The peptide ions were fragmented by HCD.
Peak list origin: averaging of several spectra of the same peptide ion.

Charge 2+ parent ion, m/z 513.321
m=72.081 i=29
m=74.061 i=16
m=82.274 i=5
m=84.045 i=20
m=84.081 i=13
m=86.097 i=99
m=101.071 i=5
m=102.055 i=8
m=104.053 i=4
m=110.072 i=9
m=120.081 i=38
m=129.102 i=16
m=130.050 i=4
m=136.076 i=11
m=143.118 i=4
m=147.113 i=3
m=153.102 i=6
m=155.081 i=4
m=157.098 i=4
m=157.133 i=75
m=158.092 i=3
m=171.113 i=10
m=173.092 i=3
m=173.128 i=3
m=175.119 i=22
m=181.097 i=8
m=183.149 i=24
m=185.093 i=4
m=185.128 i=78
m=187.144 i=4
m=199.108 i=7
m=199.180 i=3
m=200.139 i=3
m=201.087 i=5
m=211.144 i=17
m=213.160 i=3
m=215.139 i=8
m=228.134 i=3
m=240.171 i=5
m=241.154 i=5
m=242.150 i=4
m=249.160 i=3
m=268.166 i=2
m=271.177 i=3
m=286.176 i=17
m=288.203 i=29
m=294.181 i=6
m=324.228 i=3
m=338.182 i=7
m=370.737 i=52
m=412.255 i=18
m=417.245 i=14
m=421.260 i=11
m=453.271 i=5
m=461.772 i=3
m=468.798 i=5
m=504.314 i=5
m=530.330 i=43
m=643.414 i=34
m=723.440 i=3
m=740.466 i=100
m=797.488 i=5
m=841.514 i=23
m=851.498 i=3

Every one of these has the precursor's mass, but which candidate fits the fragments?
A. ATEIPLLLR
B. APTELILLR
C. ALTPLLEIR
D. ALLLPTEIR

C, which is ALTPLLEIR. How many b and y ions match? 4 for A, 3 for B, 11 for C and 7 for D.

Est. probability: 0.99
Annotation:
740.466 y6
86.097 imm. L/I
185.128 b2
157.133 a2
370.737 y6++
530.330 y4
643.414 y5
288.203 y2
183.149 PL-CO internal
841.514 y7
175.119 y1
84.045 imm. E-H2O
412.255 y7-H2O++
286.176 b3
211.144 PL internal
74.061 imm. T
417.245 y3
421.260 y7++
171.113 TP-CO internal
181.097 TP-H2O internal
102.055 imm. E
215.139 LT internal
199.108 TP internal
453.271 PLLE internal
504.314 prec-H2O++
468.798 y8-H2O++
187.144 LT-CO internal
324.228 PLL internal
158.092 y1-NH3
723.440 y6-NH3
271.177 y2-NH3
268.166 b3-H2O